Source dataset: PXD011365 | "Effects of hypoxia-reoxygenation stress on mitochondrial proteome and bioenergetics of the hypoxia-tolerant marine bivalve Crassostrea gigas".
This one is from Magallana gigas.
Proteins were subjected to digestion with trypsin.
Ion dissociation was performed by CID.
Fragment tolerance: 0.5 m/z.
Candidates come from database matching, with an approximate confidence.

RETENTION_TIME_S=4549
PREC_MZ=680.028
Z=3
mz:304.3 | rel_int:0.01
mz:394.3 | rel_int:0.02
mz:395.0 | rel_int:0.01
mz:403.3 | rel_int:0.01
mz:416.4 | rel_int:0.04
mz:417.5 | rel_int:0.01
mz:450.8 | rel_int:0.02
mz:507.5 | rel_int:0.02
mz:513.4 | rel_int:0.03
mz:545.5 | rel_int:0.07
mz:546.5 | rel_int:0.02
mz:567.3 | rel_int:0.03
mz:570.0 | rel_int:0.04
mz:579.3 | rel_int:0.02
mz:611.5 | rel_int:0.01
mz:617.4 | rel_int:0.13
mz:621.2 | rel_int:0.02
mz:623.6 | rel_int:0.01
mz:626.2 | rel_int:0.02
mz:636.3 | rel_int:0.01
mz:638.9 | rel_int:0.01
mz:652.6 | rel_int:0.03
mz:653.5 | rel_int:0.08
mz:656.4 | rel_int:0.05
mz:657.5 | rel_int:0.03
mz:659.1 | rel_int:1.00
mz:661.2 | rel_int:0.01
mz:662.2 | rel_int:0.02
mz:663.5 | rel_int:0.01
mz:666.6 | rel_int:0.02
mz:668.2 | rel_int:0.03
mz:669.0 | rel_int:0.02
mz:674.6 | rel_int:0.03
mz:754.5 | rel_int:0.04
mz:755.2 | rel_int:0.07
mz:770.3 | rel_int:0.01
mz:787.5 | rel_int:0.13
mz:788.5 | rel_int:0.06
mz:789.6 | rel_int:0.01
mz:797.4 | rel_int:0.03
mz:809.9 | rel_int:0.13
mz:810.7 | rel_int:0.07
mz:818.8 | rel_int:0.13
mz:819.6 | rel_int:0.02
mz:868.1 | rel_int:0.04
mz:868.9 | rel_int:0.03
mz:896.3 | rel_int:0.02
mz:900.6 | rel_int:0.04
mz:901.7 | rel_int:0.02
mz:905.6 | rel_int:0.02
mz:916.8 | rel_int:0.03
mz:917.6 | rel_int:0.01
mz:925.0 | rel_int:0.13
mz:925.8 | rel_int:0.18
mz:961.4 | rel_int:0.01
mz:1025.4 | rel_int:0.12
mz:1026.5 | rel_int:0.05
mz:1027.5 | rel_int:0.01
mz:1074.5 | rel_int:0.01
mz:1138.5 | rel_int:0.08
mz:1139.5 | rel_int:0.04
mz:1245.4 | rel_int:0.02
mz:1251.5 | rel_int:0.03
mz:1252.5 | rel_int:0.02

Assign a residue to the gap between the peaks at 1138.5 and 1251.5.
The difference is 113.0, which corresponds to leucine or isoleucine (L/I), residue mass 113.1.

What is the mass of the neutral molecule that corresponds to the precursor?
The calculation (m/z − 1.00728) × 3 returns 2037.062 Da.

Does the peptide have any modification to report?
Yes, report acetylation on the N-terminus and oxidation on M1.

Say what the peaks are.
y3 416.4; y4 545.5; y6 787.5; y6 2+ 394.3; y7 900.6; y12 2+ 754.5; y13 2+ 818.8; y14 2+ 868.1; y15 2+ 925.0; b5 668.2; b6 797.4; b7 896.3; b8 1025.4; b9 1138.5; b9 2+ 570.0; b10 1251.5; y5-H2O 656.4; b10-H2O 2+ or y15 3+ 617.4; y13-H2O 2+ or y13-NH3 2+ 809.9; y3 isotope 417.5; y4 isotope 546.5; y6 isotope 788.5; y7 isotope 901.7; b8 isotope 1026.5; b9 isotope 1139.5; b10 isotope 1252.5

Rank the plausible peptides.
(ac)-M(ox)NVQHEVELLIEEIKR
Chance of being right: 0.99